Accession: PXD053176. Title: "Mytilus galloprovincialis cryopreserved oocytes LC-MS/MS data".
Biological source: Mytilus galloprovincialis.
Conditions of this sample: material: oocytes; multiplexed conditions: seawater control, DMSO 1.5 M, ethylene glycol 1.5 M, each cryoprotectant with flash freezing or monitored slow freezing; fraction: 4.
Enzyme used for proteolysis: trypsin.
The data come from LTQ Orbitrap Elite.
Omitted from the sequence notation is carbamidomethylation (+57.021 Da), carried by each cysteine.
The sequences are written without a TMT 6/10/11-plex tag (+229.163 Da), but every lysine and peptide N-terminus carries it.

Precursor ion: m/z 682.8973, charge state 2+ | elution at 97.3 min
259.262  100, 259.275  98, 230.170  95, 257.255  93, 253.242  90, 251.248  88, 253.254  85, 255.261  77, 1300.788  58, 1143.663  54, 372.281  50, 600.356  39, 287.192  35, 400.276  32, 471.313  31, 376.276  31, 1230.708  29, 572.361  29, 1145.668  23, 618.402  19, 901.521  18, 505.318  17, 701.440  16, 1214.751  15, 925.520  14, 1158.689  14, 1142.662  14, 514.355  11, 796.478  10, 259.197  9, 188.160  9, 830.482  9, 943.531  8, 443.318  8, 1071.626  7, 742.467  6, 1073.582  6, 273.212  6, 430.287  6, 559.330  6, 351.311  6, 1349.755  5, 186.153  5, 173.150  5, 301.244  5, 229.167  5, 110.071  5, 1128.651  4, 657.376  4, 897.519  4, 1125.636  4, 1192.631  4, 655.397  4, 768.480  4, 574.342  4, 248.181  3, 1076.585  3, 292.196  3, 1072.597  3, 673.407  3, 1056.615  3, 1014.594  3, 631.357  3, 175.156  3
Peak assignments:
376.276 y1
505.318 y2
618.402 y3
287.192 b1
400.276 b2
471.313 b3
600.356 b4
701.440 y4-CH4SO
830.482 y5-CH4SO
901.521 y6-CH4SO
796.478 b6-CH4SO
925.520 b7-CH4SO
259.197 a1
372.281 a2
443.318 a3
572.361 a4
230.170 intact tag
Candidates: {"GIAEM(+15.99)LEK": "99%"}
Modifications: oxidation on M5
Source protein: Uncharacterized protein (MGAL_10B060635, A0A8B6GB76)
Organism: Mytilus galloprovincialis
Neutral mass: 1363.780 Da
Residues whose order the peaks leave open: none